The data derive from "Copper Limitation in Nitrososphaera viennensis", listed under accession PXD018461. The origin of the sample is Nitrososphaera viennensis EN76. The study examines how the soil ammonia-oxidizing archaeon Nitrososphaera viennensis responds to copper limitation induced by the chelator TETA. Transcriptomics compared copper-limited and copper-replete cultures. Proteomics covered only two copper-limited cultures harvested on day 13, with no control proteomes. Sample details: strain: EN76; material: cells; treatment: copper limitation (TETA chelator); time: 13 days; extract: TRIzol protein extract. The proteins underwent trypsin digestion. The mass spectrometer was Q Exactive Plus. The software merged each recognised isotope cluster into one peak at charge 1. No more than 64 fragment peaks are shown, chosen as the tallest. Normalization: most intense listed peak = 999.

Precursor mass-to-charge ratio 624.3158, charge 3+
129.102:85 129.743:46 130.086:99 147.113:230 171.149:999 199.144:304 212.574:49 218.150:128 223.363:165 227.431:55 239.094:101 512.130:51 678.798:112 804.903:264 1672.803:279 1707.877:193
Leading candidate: VVDEADRSVHDALM(+15.99)VAK
Assignment confidence: uncertain, 60%
Other contenders: nothing close
Observed mass: 1869.926 Da
Ions assigned:
129.10,y1-H2O
130.09,y1-NH3
147.11,y1
171.15,a2
199.14,b2
218.15,y2
1672.80,y15